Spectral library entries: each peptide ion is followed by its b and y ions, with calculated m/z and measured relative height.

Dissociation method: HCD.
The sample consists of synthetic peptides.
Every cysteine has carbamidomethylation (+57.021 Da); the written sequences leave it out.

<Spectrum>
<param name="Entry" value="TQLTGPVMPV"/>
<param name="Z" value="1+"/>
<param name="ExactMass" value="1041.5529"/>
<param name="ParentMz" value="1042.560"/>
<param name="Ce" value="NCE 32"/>
<ions>
  <peak m_z="215.1390" rel="100" annotation="y2"/>
  <peak m_z="230.1135" rel="75" annotation="b2"/>
  <peak m_z="343.1976" rel="39" annotation="b3"/>
  <peak m_z="346.1795" rel="49" annotation="y3"/>
  <peak m_z="444.2453" rel="24" annotation="b4"/>
  <peak m_z="501.2667" rel="29" annotation="b5"/>
  <peak m_z="542.3007" rel="35" annotation="y5"/>
  <peak m_z="598.3195" rel="9" annotation="b6"/>
  <peak m_z="599.3221" rel="43" annotation="y6"/>
  <peak m_z="697.3879" rel="52" annotation="b7"/>
  <peak m_z="828.4284" rel="41" annotation="b8"/>
  <peak m_z="925.4811" rel="7" annotation="b9"/>
</ions>
</Spectrum>

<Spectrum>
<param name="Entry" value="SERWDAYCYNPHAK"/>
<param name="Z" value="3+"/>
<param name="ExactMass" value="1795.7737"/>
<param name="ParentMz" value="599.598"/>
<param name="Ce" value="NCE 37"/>
<ions>
  <peak m_z="147.1128" rel="9" annotation="y1"/>
  <peak m_z="217.0819" rel="4" annotation="b2"/>
  <peak m_z="218.1499" rel="12" annotation="y2"/>
  <peak m_z="226.6344" rel="3" annotation="y4++"/>
  <peak m_z="337.6483" rel="6" annotation="b5++"/>
  <peak m_z="355.2088" rel="31" annotation="y3"/>
  <peak m_z="365.1876" rel="6" annotation="y6++"/>
  <peak m_z="373.1830" rel="10" annotation="b3"/>
  <peak m_z="445.2029" rel="3" annotation="y7++"/>
  <peak m_z="452.2616" rel="69" annotation="y4"/>
  <peak m_z="559.2623" rel="6" annotation="b4"/>
  <peak m_z="566.3045" rel="12" annotation="y5"/>
  <peak m_z="673.2670" rel="1" annotation="b10++"/>
  <peak m_z="674.2892" rel="100" annotation="b5"/>
  <peak m_z="729.3679" rel="26" annotation="y6"/>
  <peak m_z="745.3264" rel="84" annotation="b6"/>
  <peak m_z="889.3985" rel="25" annotation="y7"/>
  <peak m_z="908.3897" rel="35" annotation="b7"/>
  <peak m_z="1052.4618" rel="3" annotation="y8"/>
  <peak m_z="1068.4204" rel="9" annotation="b8"/>
  <peak m_z="1345.5266" rel="3" annotation="b10"/>
</ions>
</Spectrum>

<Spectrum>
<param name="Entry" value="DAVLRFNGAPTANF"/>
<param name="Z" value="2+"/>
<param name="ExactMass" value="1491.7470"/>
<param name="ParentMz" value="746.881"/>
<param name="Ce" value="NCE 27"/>
<ions>
  <peak m_z="166.0863" rel="10" annotation="y1"/>
  <peak m_z="187.0713" rel="4" annotation="b2"/>
  <peak m_z="280.1292" rel="19" annotation="y2"/>
  <peak m_z="286.1397" rel="8" annotation="b3"/>
  <peak m_z="351.1663" rel="4" annotation="y3"/>
  <peak m_z="399.2238" rel="4" annotation="b4"/>
  <peak m_z="472.7511" rel="4" annotation="b9++"/>
  <peak m_z="549.2667" rel="47" annotation="y5"/>
  <peak m_z="555.3250" rel="7" annotation="b5"/>
  <peak m_z="571.8013" rel="3" annotation="b11++"/>
  <peak m_z="620.3038" rel="3" annotation="y6"/>
  <peak m_z="653.8488" rel="2" annotation="y12++"/>
  <peak m_z="702.3933" rel="2" annotation="b6"/>
  <peak m_z="816.4363" rel="9" annotation="b7"/>
  <peak m_z="873.4577" rel="6" annotation="b8"/>
  <peak m_z="944.4948" rel="100" annotation="b9"/>
  <peak m_z="1041.5476" rel="2" annotation="b10"/>
  <peak m_z="1094.5377" rel="6" annotation="y10"/>
  <peak m_z="1142.5953" rel="8" annotation="b11"/>
  <peak m_z="1207.6218" rel="2" annotation="y11"/>
  <peak m_z="1213.6324" rel="20" annotation="b12"/>
  <peak m_z="1327.6753" rel="2" annotation="b13"/>
</ions>
</Spectrum>

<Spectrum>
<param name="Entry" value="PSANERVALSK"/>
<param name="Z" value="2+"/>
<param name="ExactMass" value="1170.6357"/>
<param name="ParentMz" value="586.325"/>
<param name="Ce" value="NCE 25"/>
<ions>
  <peak m_z="147.1128" rel="46" annotation="y1"/>
  <peak m_z="185.0921" rel="15" annotation="b2"/>
  <peak m_z="234.1448" rel="86" annotation="y2"/>
  <peak m_z="256.1292" rel="6" annotation="b3"/>
  <peak m_z="347.2289" rel="24" annotation="y3"/>
  <peak m_z="370.1721" rel="4" annotation="b4"/>
  <peak m_z="413.2143" rel="16" annotation="b8++"/>
  <peak m_z="418.2660" rel="12" annotation="y4"/>
  <peak m_z="469.7563" rel="25" annotation="b9++"/>
  <peak m_z="494.2827" rel="32" annotation="y9++"/>
  <peak m_z="499.2147" rel="10" annotation="b5"/>
  <peak m_z="513.2723" rel="52" annotation="b10++"/>
  <peak m_z="517.3344" rel="9" annotation="y5"/>
  <peak m_z="537.7988" rel="51" annotation="y10++"/>
  <peak m_z="655.3158" rel="7" annotation="b6"/>
  <peak m_z="673.4355" rel="15" annotation="y6"/>
  <peak m_z="754.3842" rel="9" annotation="b7"/>
  <peak m_z="802.4781" rel="8" annotation="y7"/>
  <peak m_z="825.4213" rel="27" annotation="b8"/>
  <peak m_z="916.5211" rel="19" annotation="y8"/>
  <peak m_z="938.5054" rel="100" annotation="b9"/>
  <peak m_z="987.5582" rel="30" annotation="y9"/>
  <peak m_z="1025.5375" rel="55" annotation="b10"/>
  <peak m_z="1074.5902" rel="36" annotation="y10"/>
</ions>
</Spectrum>

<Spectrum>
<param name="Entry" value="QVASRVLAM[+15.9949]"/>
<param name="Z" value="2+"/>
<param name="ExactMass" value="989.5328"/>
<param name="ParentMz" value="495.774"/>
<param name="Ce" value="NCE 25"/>
<ions>
  <peak m_z="166.0532" rel="66" annotation="y1"/>
  <peak m_z="228.1343" rel="20" annotation="b2"/>
  <peak m_z="237.0903" rel="80" annotation="y2"/>
  <peak m_z="299.1714" rel="4" annotation="b3"/>
  <peak m_z="346.6916" rel="2" annotation="y6++"/>
  <peak m_z="350.1744" rel="9" annotation="y3"/>
  <peak m_z="377.7321" rel="9" annotation="b7++"/>
  <peak m_z="382.2102" rel="8" annotation="y7++"/>
  <peak m_z="431.7444" rel="1" annotation="y8++"/>
  <peak m_z="449.2428" rel="2" annotation="y4"/>
  <peak m_z="542.3045" rel="1" annotation="b5"/>
  <peak m_z="605.3439" rel="6" annotation="y5"/>
  <peak m_z="641.3729" rel="5" annotation="b6"/>
  <peak m_z="692.3760" rel="25" annotation="y6"/>
  <peak m_z="754.4570" rel="34" annotation="b7"/>
  <peak m_z="763.4131" rel="100" annotation="y7"/>
  <peak m_z="825.4941" rel="10" annotation="b8"/>
  <peak m_z="862.4815" rel="6" annotation="y8"/>
</ions>
</Spectrum>

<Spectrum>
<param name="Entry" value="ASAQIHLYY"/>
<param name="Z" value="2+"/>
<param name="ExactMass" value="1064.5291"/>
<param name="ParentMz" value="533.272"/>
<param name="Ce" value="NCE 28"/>
<ions>
  <peak m_z="159.0764" rel="62" annotation="b2"/>
  <peak m_z="182.0812" rel="100" annotation="y1"/>
  <peak m_z="230.1135" rel="3" annotation="b3"/>
  <peak m_z="304.6612" rel="2" annotation="b6++"/>
  <peak m_z="345.1445" rel="28" annotation="y2"/>
  <peak m_z="358.1721" rel="13" annotation="b4"/>
  <peak m_z="361.2032" rel="7" annotation="b7++"/>
  <peak m_z="418.7187" rel="7" annotation="y6++"/>
  <peak m_z="442.7349" rel="4" annotation="b8++"/>
  <peak m_z="454.2372" rel="16" annotation="y7++"/>
  <peak m_z="458.2286" rel="3" annotation="y3"/>
  <peak m_z="471.2562" rel="5" annotation="b5"/>
  <peak m_z="497.7533" rel="7" annotation="y8++"/>
  <peak m_z="595.2875" rel="38" annotation="y4"/>
  <peak m_z="608.3151" rel="22" annotation="b6"/>
  <peak m_z="708.3715" rel="34" annotation="y5"/>
  <peak m_z="721.3992" rel="44" annotation="b7"/>
  <peak m_z="836.4301" rel="30" annotation="y6"/>
  <peak m_z="884.4625" rel="39" annotation="b8"/>
  <peak m_z="907.4672" rel="65" annotation="y7"/>
  <peak m_z="994.4993" rel="28" annotation="y8"/>
</ions>
</Spectrum>

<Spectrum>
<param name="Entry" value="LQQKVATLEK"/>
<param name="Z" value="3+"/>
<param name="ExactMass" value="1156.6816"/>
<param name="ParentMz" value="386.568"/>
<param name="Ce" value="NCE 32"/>
<ions>
  <peak m_z="147.1128" rel="80" annotation="y1"/>
  <peak m_z="242.1499" rel="38" annotation="b2"/>
  <peak m_z="245.6472" rel="3" annotation="y4++"/>
  <peak m_z="276.1554" rel="66" annotation="y2"/>
  <peak m_z="370.2085" rel="11" annotation="b3"/>
  <peak m_z="389.2395" rel="42" annotation="y3"/>
  <peak m_z="394.7475" rel="8" annotation="y7++"/>
  <peak m_z="458.7767" rel="1" annotation="y8++"/>
  <peak m_z="490.2871" rel="58" annotation="y4"/>
  <peak m_z="498.3035" rel="4" annotation="b4"/>
  <peak m_z="522.8060" rel="1" annotation="y9++"/>
  <peak m_z="561.3243" rel="100" annotation="y5"/>
  <peak m_z="597.3719" rel="6" annotation="b5"/>
  <peak m_z="660.3926" rel="58" annotation="y6"/>
  <peak m_z="668.4090" rel="1" annotation="b6"/>
  <peak m_z="769.4567" rel="2" annotation="b7"/>
  <peak m_z="788.4876" rel="22" annotation="y7"/>
  <peak m_z="916.5462" rel="1" annotation="y8"/>
</ions>
</Spectrum>